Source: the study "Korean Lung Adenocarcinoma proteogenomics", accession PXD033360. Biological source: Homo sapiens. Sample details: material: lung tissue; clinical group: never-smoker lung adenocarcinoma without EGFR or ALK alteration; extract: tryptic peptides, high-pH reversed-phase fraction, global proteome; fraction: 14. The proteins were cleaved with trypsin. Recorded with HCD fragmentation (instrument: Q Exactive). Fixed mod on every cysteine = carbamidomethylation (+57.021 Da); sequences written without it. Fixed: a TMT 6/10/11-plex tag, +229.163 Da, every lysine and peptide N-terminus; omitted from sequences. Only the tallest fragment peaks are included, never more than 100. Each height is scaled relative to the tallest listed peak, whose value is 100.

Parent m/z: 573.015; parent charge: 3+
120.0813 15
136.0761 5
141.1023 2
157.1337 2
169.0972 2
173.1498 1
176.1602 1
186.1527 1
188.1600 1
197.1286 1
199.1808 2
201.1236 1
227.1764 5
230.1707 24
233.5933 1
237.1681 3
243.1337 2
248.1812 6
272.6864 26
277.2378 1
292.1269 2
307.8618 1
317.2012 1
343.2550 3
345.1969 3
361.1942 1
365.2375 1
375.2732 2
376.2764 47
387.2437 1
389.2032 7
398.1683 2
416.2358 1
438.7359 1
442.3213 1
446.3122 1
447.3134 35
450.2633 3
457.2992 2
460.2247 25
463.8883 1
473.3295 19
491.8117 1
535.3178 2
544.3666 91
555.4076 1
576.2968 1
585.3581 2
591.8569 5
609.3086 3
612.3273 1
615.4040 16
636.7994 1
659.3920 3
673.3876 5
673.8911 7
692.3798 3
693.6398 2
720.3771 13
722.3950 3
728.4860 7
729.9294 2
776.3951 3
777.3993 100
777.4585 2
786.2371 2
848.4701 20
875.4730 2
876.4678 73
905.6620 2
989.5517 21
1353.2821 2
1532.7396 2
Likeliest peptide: DDLFGVILAPAK
Confidence: 99%
Calculated mass: 1716.0228 Da; Backbone bonds with an ion: 10 of 11; Order not fixed by the main ion series: L3-F4
Peaks accounted for: 120.0813 is F immonium | 141.1023 is internal AP-CO | 169.0972 is internal AP | 199.1808 is internal IL-CO | 227.1764 is internal IL | 230.1707 is intact tag | 272.6864 is y3^2 | 317.2012 is a1 | 345.1969 is b1 | 376.2764 is y1 | 447.3134 is y2 | 460.2247 is b2 | 544.3666 is y3 | 615.4040 is y4 | 692.3798 is a4 | 720.3771 is b4 | 728.4860 is y5 | 777.3993 is b5 | 848.4701 is a6 | 876.4678 is b6 | 989.5517 is b7